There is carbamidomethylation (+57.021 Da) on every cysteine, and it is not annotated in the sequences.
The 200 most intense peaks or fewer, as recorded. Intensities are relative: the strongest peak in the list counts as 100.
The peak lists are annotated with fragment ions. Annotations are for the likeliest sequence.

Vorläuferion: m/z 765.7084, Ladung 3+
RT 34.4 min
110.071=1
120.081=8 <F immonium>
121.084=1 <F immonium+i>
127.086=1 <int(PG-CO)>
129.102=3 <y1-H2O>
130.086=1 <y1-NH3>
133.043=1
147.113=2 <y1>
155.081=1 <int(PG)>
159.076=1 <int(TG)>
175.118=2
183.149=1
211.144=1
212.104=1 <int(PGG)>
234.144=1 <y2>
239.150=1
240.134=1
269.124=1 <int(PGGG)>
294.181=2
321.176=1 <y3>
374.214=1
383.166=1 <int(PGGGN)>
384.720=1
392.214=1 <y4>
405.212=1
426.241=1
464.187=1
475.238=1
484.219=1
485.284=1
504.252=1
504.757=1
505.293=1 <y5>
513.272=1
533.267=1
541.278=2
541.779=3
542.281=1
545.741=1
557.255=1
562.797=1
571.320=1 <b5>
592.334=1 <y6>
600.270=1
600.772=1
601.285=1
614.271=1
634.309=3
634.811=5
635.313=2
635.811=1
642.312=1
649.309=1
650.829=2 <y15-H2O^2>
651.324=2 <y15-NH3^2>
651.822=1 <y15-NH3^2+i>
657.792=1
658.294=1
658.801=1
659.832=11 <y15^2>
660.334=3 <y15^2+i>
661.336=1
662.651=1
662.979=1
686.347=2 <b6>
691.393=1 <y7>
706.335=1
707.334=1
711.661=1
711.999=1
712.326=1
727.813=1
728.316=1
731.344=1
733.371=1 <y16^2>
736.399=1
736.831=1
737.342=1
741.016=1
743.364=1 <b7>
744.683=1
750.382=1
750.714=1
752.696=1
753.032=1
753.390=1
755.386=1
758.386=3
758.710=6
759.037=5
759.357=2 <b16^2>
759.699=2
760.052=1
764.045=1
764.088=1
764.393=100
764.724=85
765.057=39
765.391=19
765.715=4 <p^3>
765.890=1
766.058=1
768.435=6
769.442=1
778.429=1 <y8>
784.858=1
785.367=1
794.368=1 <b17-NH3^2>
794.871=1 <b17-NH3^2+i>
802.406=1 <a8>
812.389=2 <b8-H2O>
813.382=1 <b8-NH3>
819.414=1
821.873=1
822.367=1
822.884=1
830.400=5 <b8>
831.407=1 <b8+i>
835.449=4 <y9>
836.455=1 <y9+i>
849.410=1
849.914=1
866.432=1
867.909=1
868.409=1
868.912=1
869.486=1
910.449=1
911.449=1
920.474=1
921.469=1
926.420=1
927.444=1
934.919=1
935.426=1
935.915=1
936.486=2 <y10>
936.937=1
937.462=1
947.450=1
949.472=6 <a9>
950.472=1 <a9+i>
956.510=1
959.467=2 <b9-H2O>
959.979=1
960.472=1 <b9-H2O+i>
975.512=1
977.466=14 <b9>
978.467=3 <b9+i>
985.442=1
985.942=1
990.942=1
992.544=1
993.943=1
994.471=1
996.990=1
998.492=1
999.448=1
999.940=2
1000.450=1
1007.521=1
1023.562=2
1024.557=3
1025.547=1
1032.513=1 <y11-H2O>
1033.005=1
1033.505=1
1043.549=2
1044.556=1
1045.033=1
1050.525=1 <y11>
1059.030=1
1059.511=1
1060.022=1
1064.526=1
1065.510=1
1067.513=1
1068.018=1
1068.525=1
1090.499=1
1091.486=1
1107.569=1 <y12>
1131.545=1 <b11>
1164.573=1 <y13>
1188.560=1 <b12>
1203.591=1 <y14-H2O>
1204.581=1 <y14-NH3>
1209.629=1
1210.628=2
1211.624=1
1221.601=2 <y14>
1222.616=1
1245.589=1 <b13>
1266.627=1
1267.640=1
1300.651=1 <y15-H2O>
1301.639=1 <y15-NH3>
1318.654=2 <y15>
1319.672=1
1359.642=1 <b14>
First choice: VSRVEDGSFPGGGNTGSVSLASSK (prob. 0.99)
Elemental formula: C95H155N29O37 | Calculated mass: 2294.1139 Da | Precursor error: -4.6 ppm | Bonds covered: 19 of 23 | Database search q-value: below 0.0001 | Protein: Protein enabled homolog (Enah, Q03173) | Taxon: Mus musculus | Order not fixed by the main ion series: V1-E5

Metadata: Organisms in this study: Homo sapiens and Mus musculus. Sample conditions: strain: C57BL/6; material: cerebellum; genotype: wild type; extract: whole tissue lysate (8 M urea); method: Orbitrap Exploris 480. enzyme=trypsin. Method used for fragmentation: HCD.